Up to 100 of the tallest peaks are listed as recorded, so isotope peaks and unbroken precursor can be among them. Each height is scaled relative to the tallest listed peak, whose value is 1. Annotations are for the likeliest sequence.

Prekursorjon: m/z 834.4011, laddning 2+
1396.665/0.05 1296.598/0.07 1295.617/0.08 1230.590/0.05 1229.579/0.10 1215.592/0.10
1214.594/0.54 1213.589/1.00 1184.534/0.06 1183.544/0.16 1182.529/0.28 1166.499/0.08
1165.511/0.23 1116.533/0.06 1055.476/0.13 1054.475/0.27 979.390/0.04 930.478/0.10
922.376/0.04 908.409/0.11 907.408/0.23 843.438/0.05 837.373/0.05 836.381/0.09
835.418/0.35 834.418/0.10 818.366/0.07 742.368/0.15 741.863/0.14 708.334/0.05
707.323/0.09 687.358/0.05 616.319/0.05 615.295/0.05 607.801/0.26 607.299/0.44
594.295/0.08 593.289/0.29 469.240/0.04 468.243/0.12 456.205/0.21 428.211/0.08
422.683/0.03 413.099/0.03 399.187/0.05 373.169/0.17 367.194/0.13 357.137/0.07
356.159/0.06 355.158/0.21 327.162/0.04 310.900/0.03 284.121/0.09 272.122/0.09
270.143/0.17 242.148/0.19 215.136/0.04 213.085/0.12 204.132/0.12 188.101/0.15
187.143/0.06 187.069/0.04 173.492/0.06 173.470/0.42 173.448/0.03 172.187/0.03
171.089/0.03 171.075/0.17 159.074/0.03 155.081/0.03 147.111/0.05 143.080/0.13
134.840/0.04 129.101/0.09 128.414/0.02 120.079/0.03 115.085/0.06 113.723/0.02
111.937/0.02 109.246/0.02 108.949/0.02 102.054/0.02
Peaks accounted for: 147.111 -> y1; 204.132 -> y2; 367.194 -> y3; 593.289 -> y5; 707.323 -> y6; 907.408 -> y8; 1054.475 -> y9; 1182.529 -> y10; 1295.617 -> y11; 1396.665 -> y12; 143.080 -> b2; 272.122 -> b3; 373.169 -> b4; 129.101 -> y1-H2O; 818.366 -> y7-H2O; 1165.511 -> y10-NH3; 355.158 -> b4-H2O; 468.243 -> b5-H2O; 115.085 -> a2; 102.054 -> immonium E; 120.079 -> immonium F; 356.159 -> b4-H2O isotope; 594.295 -> y5 isotope; 908.409 -> y8 isotope; 1055.476 -> y9 isotope
Best match: AAETIQFAENPEYGK (confidence 99%)
Mods: none
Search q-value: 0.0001
Protein: Beta-galactosidase (H4Q32_014263, A0ABQ8LTD1)
Protein positions: 746-760
Species: Labeo rohita
Order not fixed by the main ion series: A8-E9, P11-E12

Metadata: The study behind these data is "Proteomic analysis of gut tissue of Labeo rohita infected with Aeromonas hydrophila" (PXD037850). Source species: Labeo rohita. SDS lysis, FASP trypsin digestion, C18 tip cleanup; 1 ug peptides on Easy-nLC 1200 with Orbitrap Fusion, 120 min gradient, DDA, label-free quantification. Conditions of this sample: material: intestine tissue; treatment: vehicle (PBS injection); time: 48 hours post infection. The digest was prepared with trypsin. Instrument: Orbitrap Fusion (fragmentation by HCD).